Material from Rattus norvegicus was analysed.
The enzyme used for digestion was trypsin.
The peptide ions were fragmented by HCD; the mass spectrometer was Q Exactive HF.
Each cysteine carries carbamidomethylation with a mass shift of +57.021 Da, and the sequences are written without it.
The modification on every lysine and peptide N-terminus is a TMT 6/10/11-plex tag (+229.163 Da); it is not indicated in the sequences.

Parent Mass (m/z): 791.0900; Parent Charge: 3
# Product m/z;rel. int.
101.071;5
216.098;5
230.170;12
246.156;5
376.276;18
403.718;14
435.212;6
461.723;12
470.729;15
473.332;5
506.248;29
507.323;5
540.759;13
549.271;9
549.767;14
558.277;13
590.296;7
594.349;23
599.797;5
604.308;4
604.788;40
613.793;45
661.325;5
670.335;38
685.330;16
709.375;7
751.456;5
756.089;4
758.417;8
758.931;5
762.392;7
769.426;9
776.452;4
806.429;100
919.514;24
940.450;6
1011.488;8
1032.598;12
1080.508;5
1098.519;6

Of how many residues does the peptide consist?
A total of 18 residues.

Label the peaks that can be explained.
y_1 +K = 376.28 | y_3 +SM = 594.35 | y_4 +D = 709.38 | y_5 +P = 806.43 | y_5++ = 403.72 | y_6 +L = 919.51 | y_7 +I = 1032.60 | b_4 = 685.33 | b_6++ +PS = 435.21 | b_7 +A = 940.45 | b_7++ = 470.73 | b_8 +A = 1011.49 | b_8++ = 506.25 | b_9 +S = 1098.52 | b_9++ = 549.77 | b_10++ +Q = 613.79 | b_11++ +L = 670.34 | b_7-H2O++ = 461.72 | b_9-H2O = 1080.51 | b_9-H2O++ = 540.76 | b_10-H2O++ = 604.79 | b_11-H2O++ = 661.33 | internal-SQ = 216.10 | immonium Q = 101.07 | tag ion = 230.17

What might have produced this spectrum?
HCASPSAASQLILPDSMK
Assignment confidence: almost certain, 99%

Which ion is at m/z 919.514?
The peak at m/z 919.514 comes from y_6, that is, the last 6 residues (LPDSMK), charge 1+.

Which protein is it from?
SEC24 homolog D, COPII coat complex component (ENSRNOG00000070921, A0A8I6AII2), residues 843 to 860; number of other genes with the same peptide: 2.

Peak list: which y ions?
y1, y3, y4, y5, y6 and y7.

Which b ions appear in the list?
b4, b6, b7, b8, b9, b10 and b11.